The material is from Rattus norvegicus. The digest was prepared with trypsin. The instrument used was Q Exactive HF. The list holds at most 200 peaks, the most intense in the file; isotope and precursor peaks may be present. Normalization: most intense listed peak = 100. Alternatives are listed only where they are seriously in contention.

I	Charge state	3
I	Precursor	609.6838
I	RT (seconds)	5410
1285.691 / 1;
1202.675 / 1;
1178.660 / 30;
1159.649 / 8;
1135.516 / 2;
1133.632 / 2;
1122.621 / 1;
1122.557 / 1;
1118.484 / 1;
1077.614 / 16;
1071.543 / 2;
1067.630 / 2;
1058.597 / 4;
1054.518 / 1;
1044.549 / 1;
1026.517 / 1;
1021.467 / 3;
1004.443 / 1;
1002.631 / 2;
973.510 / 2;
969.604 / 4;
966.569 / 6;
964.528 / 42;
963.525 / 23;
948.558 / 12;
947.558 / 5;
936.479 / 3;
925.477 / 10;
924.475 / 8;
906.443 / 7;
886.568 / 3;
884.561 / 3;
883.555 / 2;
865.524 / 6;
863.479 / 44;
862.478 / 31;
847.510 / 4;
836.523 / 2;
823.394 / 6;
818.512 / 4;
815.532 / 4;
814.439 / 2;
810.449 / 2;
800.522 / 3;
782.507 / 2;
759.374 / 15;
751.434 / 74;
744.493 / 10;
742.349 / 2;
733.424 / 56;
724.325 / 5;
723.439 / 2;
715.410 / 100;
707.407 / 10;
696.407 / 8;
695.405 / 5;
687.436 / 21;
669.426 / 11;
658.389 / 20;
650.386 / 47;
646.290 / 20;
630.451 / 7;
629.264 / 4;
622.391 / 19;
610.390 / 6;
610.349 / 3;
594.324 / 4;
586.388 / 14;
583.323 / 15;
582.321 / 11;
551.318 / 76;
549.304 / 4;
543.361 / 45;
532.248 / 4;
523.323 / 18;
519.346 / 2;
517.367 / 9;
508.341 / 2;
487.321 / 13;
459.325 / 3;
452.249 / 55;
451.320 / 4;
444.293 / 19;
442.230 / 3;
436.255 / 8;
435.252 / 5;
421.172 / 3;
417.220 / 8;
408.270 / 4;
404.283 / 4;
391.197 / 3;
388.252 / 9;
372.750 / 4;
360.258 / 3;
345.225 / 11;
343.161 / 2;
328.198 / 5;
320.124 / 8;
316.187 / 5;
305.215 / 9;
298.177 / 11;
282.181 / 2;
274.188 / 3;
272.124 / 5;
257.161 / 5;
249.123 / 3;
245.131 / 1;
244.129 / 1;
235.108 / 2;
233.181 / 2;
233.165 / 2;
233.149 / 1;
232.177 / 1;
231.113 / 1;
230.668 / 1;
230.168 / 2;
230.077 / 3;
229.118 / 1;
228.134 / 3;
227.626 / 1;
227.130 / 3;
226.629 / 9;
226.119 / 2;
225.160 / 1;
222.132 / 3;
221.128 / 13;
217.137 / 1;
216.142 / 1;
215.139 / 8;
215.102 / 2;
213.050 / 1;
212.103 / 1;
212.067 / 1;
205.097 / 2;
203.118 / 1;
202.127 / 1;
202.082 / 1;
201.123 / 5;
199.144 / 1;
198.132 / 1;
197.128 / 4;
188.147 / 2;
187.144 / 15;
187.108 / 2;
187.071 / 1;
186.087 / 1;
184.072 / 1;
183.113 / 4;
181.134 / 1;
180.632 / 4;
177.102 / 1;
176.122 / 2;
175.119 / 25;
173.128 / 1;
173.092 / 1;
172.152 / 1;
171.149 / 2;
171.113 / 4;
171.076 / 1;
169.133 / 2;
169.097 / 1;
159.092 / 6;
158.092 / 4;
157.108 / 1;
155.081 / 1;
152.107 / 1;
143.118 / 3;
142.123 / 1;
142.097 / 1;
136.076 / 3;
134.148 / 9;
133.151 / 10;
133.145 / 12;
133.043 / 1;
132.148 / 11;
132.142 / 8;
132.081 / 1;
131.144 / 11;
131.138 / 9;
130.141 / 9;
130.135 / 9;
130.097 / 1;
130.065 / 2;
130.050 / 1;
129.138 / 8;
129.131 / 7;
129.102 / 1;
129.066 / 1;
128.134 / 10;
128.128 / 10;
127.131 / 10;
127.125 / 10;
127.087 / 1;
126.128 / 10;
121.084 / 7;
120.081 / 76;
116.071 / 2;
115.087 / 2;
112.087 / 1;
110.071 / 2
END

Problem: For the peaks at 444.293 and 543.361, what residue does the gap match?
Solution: Gap: 99.068 | Match: valine (V) | Residue mass: 99.068

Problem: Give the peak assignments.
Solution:
112.087: immonium R-NH3
120.081: immonium F
121.084: immonium F M+1
126.128: reporter ion
127.125: reporter ion
127.131: reporter ion
128.128: reporter ion
128.134: reporter ion
129.131: reporter ion
129.138: reporter ion
130.135: reporter ion
130.141: reporter ion
131.138: reporter ion
131.144: reporter ion
132.142: reporter ion
132.148: reporter ion
133.145: reporter ion
133.151: reporter ion
134.148: reporter ion
143.118: internal VA-CO
157.108: y(1)-H2O
158.092: y(1)-NH3
171.113: internal VA
171.149: internal VV-CO
172.152: internal VV-CO M+1
173.128: internal VT-CO
175.119: y(1)
176.122: y(1) M+1
177.102: internal FG-CO
183.113: internal VT-H2O
187.108: internal DV-CO
187.144: internal TL-CO
188.147: internal TL-CO M+1
197.128: internal TL-H2O
198.132: internal TL-H2O M+1
199.144: internal VV
201.123: internal VT
202.127: internal VT M+1
205.097: internal FG
215.102: internal DV
215.139: internal TL
216.142: internal TL M+1
221.128: internal TF-CO
222.132: internal TF-CO M+1
231.113: internal TF-H2O
249.123: internal TF
257.161: y(2)-NH3
272.124: internal GDV
274.188: y(2)
298.177: internal TLT-H2O
305.215: intact tag
316.187: internal TLT
320.124: internal FGD
328.198: y(3)-NH3
345.225: y(3)
421.172: internal TFGD
444.293: y(4)
452.249: b(1)
487.321: b(2)-CH4SO
523.323: a(2)
543.361: y(5)
551.318: b(2)
586.388: b(3)-CH4SO
622.391: a(3)
650.386: b(3)
658.389: y(6)
687.436: b(4)-CH4SO
715.410: y(7)
723.439: a(4)
733.424: b(4)-H2O
751.434: b(4)
800.522: b(5)-CH4SO
862.478: y(8)
947.558: b(6)-H2O
963.525: y(9)
1058.597: y(10)-H2O
1159.649: y(11)-H2O

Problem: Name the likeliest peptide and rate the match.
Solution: (+304.21)-M(+15.99)VVTLTFGDVVAVR
P(correct): 0.99